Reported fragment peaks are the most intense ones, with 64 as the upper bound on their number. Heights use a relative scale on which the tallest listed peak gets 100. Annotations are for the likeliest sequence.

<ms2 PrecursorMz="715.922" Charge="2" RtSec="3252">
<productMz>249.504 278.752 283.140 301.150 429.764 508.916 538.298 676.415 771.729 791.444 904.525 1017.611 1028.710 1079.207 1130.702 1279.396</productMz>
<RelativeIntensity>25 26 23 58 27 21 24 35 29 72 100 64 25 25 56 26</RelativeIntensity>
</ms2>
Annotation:
y5 676.415
y6 +D 791.444
y7 +I 904.525
y8 +L 1017.611
y9 +L 1130.702
b3 +NSV 301.150
b3-H2O 283.140
Plausible peptides:
1. NSVLLIDFIQIR: high
PTMs: none
Monoisotopic mass: 1429.8293 Da
Cleavages seen: 5 of 11
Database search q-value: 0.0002
Residues whose order the peaks leave open: N1-V3, F8-R12

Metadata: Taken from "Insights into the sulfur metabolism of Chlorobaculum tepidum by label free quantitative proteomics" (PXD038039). Sample from Chlorobaculum tepidum TLS. Sample details: material: extracellular sulfur globules; time: 40 hours post incubation. The peptides come from proteins digested with trypsin. Fragmentation method: HCD.